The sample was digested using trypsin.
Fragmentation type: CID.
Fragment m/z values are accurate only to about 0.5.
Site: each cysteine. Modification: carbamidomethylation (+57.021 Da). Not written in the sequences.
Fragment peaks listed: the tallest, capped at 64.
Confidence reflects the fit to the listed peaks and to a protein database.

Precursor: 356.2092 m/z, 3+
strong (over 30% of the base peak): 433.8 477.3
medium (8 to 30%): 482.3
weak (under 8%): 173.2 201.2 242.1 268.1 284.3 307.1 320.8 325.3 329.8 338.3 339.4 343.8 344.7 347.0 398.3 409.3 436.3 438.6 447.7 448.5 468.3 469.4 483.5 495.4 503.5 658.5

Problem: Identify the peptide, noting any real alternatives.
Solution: LSAHYGLGLK(+8.01)
Confidence in the match: 99%
Next best: nothing close

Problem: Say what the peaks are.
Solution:
* 173.2 = a2
* 201.2 = b2
* 329.8 = y6^2
* 398.3 = y7^2
* 433.8 = y8^2
* 468.3 = y9-H2O^2
* 477.3 = y9^2
* 495.4 = y5
* 658.5 = y6

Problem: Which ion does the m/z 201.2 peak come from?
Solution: m/z: 201.2 | Ion: b2 | Description: the first 2 residues (LS), charge 1+

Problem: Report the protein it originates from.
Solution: Phosphoribosylformylglycinamidine synthase subunit PurL (purL, A6QFS7), residues 643 to 652.